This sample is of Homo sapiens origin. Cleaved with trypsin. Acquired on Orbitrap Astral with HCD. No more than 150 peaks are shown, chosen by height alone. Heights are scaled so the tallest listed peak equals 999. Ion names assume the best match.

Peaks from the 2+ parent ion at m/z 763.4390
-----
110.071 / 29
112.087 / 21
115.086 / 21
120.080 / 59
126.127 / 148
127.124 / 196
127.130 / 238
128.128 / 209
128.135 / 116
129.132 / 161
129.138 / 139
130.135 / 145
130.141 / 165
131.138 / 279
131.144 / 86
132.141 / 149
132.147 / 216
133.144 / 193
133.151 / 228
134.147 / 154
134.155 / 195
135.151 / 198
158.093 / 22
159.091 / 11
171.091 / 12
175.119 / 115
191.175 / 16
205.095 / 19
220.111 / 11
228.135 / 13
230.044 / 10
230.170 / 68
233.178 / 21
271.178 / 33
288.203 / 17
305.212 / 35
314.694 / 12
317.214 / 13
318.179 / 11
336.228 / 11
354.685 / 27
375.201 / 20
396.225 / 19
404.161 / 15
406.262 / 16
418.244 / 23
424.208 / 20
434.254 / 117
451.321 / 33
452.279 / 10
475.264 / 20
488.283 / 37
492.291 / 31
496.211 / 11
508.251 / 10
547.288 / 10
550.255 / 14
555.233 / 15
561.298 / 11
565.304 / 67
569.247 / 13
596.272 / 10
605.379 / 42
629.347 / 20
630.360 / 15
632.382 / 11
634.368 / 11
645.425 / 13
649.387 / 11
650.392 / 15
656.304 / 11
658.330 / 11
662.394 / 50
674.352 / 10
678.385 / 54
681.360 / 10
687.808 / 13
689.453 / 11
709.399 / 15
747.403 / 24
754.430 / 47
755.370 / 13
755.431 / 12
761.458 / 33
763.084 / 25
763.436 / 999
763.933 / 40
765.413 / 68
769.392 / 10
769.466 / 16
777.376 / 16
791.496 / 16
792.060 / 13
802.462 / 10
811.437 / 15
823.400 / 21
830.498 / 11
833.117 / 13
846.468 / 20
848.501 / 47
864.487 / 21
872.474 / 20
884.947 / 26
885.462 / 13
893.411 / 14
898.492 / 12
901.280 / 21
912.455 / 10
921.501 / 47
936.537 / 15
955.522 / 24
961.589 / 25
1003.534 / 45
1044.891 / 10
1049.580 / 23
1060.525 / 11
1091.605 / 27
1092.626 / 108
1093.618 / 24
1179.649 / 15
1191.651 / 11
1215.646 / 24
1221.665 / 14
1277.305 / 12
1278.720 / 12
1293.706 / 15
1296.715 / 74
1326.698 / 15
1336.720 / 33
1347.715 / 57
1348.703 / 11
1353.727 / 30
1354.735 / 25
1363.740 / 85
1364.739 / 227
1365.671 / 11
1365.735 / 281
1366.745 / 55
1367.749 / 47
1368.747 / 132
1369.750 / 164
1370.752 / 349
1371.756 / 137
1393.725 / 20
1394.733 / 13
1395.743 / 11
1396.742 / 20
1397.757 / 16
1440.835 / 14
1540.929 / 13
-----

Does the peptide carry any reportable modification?
Yes, this peptide has a TMTpro tag on the N-terminus.

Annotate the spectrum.
175.12 [y1], 288.20 [y2], 492.29 [y4], 605.38 [y5], 662.39 [y6], 761.46 [y7], 848.50 [y8], 961.59 [y9], 1092.63 [y10], 434.25 [b1], 565.30 [b2], 678.39 [b3], 765.41 [b4], 864.49 [b5], 921.50 [b6], 1091.61 [b8], 158.09 [y1-NH3], 271.18 [y2-NH3], 418.24 [y3-NH3], 475.26 [y4-NH3], 830.50 [y8-H2O], 547.29 [b2-H2O], 747.40 [b4-H2O], 846.47 [b5-H2O], 406.26 [a1], 650.39 [a3], 754.43 [precursor-H2O(2+)], 763.44 [precursor(2+)], 228.14 [int. GLG], 318.18 [int. LGF], 375.20 [int. GLGF], 112.09 [imm R-NH3], 120.08 [imm F], 305.21 [intact tag], 126.13 [reporter], 127.12 [reporter], 127.13 [reporter], 128.13 [reporter], 128.14 [reporter], 129.13 [reporter], 129.14 [reporter], 130.14 [reporter], 130.14 [reporter], 131.14 [reporter], 131.14 [reporter], 132.14 [reporter], 132.15 [reporter], 133.14 [reporter], 133.15 [reporter], 134.15 [reporter], 134.16 [reporter], 135.15 [reporter], 763.93 [precursor(2+) M+1]

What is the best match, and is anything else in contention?
(+304.21)-EMLSVGLGFLR
Certainty: high

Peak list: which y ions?
y1, y2, y4, y5, y6, y7, y8, y9 and y10.

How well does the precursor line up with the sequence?
m/z calculated: 763.4402. Resulting error: -1.6 ppm.

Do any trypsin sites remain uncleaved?
No, none.